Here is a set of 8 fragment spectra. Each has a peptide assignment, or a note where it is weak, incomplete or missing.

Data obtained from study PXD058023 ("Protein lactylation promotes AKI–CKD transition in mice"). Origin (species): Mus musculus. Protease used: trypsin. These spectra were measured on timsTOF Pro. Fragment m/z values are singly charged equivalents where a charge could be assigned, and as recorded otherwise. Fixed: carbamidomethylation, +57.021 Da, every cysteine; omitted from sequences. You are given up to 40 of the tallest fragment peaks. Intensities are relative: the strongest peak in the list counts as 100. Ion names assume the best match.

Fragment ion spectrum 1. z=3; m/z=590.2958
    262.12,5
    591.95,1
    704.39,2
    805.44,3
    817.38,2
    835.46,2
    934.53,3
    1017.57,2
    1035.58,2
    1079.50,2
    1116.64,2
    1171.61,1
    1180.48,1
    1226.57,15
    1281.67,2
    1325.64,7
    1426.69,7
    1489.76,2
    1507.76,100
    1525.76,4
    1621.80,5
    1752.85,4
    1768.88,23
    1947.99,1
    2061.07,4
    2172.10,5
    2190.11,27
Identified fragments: b2 at 262.12; y6 at 704.39; y7 at 805.44; y11 at 1281.67; y13-H2O at 1489.76; y13 at 1507.76; y14 at 1621.80; precursor at 1768.88
Best match: FNPETDFLTGKDGK(+72.02)K - 20%; or FNPETDFLTGK(+72.02)DGKK - 15%
Too few site-determining ions to place the modification firmly.
Observed mass: 1767.866 Da

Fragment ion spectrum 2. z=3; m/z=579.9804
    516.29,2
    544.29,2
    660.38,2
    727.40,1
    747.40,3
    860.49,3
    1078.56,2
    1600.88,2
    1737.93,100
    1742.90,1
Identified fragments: y6 at 660.38; y12(2+) at 727.40; y7 at 747.40; y8 at 860.49; b8 at 1078.56; y13 at 1600.88; precursor at 1737.93
Best match: HFELK(+86.04)HLSSGDLLR - 35%
Observed mass: 1736.919 Da

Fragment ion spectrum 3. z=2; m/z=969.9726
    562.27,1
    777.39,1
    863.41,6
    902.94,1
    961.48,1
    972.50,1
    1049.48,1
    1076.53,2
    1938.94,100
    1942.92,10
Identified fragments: y5 at 562.27; b6 at 777.39; y8 at 863.41; precursor-NH3(2+) at 961.48; y9 at 1049.48; b8 at 1076.53; precursor at 1938.94
Best match: DKDGK(+86.04)FLWPGFGENSR - 20%; or DK(+86.04)DGKFLWPGFGENSR - 15%
Too few site-determining ions to place the modification firmly.
Observed mass: 1937.931 Da

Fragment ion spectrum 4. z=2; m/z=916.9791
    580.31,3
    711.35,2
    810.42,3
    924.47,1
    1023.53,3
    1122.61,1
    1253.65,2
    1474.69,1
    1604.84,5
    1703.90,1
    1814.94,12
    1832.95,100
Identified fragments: b4 at 580.31; b5 at 711.35; b6 at 810.42; y8 at 924.47; y9 at 1023.53; y10 at 1122.61; y11 at 1253.65; b12 at 1474.69; y13 at 1604.84; y14 at 1703.90; precursor at 1832.95
Best match: EVHK(+86.04)MVVDSAYEVIK - 85%
Chemical formula: C82H133N19O26S; Observed mass: 1831.944 Da

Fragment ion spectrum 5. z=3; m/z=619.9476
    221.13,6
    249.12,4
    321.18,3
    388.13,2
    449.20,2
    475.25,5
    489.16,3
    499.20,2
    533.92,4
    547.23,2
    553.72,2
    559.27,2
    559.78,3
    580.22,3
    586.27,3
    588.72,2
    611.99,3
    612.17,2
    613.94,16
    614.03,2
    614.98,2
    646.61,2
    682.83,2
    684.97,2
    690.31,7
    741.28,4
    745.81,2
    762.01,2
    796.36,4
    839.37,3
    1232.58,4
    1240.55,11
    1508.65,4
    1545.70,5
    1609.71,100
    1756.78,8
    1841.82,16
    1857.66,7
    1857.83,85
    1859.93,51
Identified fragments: a2 at 221.13; b2 at 249.12; y13(3+) at 586.27; precursor-H2O(3+) at 613.94; y10(2+) at 690.31; b6 at 741.28; y12-H2O(2+) at 796.36; y9 at 1232.58; y11 at 1508.65; y12 at 1609.71; y13 at 1756.78; precursor at 1857.83
Best match: TFTEM(+15.99)DSHEEK(+86.04)VFR - 30%
Observed mass: 1856.821 Da

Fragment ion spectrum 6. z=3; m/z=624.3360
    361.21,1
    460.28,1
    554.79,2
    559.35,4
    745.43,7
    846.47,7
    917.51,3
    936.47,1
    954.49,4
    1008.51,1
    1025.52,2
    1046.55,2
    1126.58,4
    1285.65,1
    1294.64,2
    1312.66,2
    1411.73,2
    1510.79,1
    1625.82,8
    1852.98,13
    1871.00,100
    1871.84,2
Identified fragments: y3 at 361.21; y4 at 460.28; b11-H2O(2+) at 554.79; y5 at 559.35; y6 at 745.43; y7 at 846.47; y8 at 917.51; b9-H2O at 936.47; b9 at 954.49; b10 at 1025.52; y9 at 1046.55; b11 at 1126.58; b12-H2O at 1294.64; b12 at 1312.66; b13 at 1411.73; b14 at 1510.79; b15 at 1625.82; precursor at 1871.00
Best match: VKDGPGGK(+86.04)EATWVVDVK - 55%; or VK(+86.04)DGPGGKEATWVVDVK - 30%
Too few site-determining ions to place the modification firmly.
Observed mass: 1869.986 Da

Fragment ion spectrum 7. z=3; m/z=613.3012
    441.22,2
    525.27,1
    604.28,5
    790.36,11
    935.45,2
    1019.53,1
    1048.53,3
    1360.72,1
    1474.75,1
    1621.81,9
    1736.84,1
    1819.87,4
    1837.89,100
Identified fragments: y3 at 441.22; y4 at 604.28; y5 at 790.36; b7 at 935.45; b8 at 1048.53; y10 at 1474.75; y11 at 1621.81; y12 at 1736.84; precursor at 1837.89
Best match: TDFDKNK(+86.04)IWYEHR - 60%; or TDFDK(+86.04)NKIWYEHR - 25%
Too few site-determining ions to place the modification firmly.
Observed mass: 1836.882 Da

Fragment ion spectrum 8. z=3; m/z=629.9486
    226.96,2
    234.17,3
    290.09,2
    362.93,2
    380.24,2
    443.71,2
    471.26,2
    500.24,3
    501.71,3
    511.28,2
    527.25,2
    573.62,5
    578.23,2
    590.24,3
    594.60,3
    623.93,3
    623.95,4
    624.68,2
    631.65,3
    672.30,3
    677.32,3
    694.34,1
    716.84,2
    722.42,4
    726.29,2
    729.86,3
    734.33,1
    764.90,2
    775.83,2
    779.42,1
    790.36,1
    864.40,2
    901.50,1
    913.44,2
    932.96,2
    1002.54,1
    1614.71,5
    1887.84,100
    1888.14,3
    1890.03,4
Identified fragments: b6(2+) at 443.71; y8(2+) at 501.71; precursor-H2O(3+) at 623.95; b5 at 672.30; y6 at 726.29; y11(2+) at 734.33; y13(2+) at 864.40; y12 at 1614.71; precursor at 1887.84
Best match: CLFNHK(+86.04)FEESM(+15.99)SEK - 40%
Observed mass: 1886.824 Da